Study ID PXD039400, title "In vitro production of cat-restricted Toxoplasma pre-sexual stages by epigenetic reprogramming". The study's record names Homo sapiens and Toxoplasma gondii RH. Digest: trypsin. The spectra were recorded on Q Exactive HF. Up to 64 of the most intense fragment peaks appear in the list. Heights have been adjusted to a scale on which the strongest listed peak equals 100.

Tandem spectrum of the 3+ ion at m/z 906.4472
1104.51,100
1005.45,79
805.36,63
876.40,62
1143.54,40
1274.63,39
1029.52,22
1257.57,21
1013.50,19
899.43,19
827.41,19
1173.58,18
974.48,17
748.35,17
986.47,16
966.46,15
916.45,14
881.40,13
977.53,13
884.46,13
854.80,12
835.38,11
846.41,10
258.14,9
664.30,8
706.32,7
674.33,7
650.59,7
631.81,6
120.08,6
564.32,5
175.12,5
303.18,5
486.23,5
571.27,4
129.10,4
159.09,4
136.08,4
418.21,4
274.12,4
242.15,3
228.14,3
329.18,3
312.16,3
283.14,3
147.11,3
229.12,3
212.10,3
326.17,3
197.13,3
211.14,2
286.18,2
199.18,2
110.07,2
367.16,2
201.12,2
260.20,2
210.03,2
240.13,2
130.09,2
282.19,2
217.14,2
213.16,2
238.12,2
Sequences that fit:
1) SAFEKPNAALDEAVGIVEAGGLC(+57.02)DAGR [probable, 90%]
PTMs: carbamidomethylation on C23
Molecular formula: C115H185N33O41S
Mass error: +2.6 ppm
Bond coverage: 11 of 26
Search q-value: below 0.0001
Measured neutral mass: 2716.320 Da
Residues the ladder does not order: S1-A9, D11-V14, G15-I16, G21-C23, A25-G26
Identified fragments: 1104.51 = y11, 1005.45 = y10, 805.36 = y8, 876.40 = y9, 1274.63 = y13, 1029.52 = b10, 1257.57 = y13-NH3, 899.43 = b9-NH3, 827.41 = b8-H2O, 748.35 = y7, 916.45 = b9, 664.30 = b13-NH3^2, 120.08 = Imm-F, 175.12 = y1, 303.18 = y3, 418.21 = y4, 274.12 = int. LC(+57.02), 228.14 = int. AVG, 283.14 = int. PNA, 229.12 = int. LD, 212.10 = int. PN, 201.12 = int. LD-CO, 213.16 = int. IV